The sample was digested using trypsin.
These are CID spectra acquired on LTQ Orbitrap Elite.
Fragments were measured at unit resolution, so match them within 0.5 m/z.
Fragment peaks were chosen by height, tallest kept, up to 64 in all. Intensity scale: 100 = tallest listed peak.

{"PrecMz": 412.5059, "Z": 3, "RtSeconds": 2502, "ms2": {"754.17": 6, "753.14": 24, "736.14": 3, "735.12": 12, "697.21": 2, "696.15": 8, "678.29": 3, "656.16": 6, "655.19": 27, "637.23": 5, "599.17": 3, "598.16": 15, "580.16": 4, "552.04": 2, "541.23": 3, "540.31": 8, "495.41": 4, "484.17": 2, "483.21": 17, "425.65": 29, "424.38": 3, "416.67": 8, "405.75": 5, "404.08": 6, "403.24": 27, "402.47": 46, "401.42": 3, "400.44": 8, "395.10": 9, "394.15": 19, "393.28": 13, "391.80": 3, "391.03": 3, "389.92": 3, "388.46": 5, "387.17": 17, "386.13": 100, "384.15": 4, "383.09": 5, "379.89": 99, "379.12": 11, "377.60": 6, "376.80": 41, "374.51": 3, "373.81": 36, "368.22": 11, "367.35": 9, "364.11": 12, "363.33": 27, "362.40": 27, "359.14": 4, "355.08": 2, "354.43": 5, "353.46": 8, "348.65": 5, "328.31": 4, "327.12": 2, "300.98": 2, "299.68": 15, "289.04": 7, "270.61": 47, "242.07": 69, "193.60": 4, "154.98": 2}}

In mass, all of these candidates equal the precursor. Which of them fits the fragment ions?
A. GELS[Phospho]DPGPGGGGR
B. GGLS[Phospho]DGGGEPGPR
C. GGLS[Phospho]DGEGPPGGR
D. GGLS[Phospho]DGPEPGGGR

(C)

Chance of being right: 99%
Peak annotations: y5 2+ 242.07, y6 2+ 270.61, y3 289.04, b7-H3PO4 2+ 299.68, b8-H2O 2+ or y4-H2O 368.22, b9-H3PO4 2+ or b8 2+ 376.80, prec-H3PO4 3+ 379.89, y4 386.13, y4 isotope 387.17, b9-H2O 2+ 416.67, b9 2+ or b10-H3PO4 2+ 425.65, y5 483.21, y5 isotope 484.17, y6 540.31, y6 isotope 541.23, b7-H3PO4 598.16, b7-H3PO4 isotope 599.17, b8-H3PO4 655.19, b8-H3PO4 isotope 656.16, b7 696.15, b7 isotope 697.21, b8-H2O 735.12, b8-H2O isotope 736.14, b8 753.14, b8 isotope 754.17